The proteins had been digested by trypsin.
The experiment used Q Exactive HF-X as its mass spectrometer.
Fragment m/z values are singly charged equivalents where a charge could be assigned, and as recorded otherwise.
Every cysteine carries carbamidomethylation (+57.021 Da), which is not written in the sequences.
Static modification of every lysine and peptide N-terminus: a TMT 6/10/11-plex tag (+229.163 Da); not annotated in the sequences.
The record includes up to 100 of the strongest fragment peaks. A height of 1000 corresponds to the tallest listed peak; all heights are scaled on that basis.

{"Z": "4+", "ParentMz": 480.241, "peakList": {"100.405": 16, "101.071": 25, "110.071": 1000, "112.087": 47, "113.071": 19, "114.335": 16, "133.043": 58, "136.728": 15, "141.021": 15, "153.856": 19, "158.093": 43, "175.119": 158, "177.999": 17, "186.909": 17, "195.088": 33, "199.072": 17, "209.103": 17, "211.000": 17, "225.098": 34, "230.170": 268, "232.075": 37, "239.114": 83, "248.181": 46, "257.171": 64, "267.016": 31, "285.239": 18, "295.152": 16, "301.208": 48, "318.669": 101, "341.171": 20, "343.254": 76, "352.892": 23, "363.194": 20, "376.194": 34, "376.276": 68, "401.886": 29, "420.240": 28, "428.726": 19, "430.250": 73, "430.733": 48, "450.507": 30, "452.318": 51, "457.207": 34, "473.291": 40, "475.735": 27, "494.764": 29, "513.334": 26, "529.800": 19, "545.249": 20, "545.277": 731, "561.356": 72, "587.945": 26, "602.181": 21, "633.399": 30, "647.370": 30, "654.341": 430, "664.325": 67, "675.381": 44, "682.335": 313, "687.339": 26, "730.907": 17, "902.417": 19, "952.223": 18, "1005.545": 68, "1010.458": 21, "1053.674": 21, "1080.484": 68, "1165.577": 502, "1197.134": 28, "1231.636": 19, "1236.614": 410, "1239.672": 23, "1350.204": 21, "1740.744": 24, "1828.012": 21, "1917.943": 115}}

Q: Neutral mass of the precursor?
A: 1916.935 Da = 4 × (m/z − 1.00728).

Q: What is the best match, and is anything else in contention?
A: AEDHACQNACKR (confidence 99%)

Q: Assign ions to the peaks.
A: 175.119: y1 | 1005.545: y6 | 1165.577: y7 | 1236.614: y8 | 687.339: y9^2 | 301.208: b1 | 430.250: b2 | 545.277: b3 | 682.335: b4 | 457.207: b6^2 | 158.093: y1-NH3 | 675.381: y3-NH3 | 430.733: y5-NH3^2 | 494.764: y6-NH3^2 | 664.325: b4-H2O | 654.341: a4 | 475.735: prec-H2O^4 | 1917.943: prec | 209.103: internal HA | 232.075: internal AC | 101.071: imm Q | 110.071: imm H | 112.087: imm R-NH3 | 133.043: imm C(cam) | 230.170: cleaved tag

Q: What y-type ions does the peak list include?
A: y1, y6, y7, y8 and y9.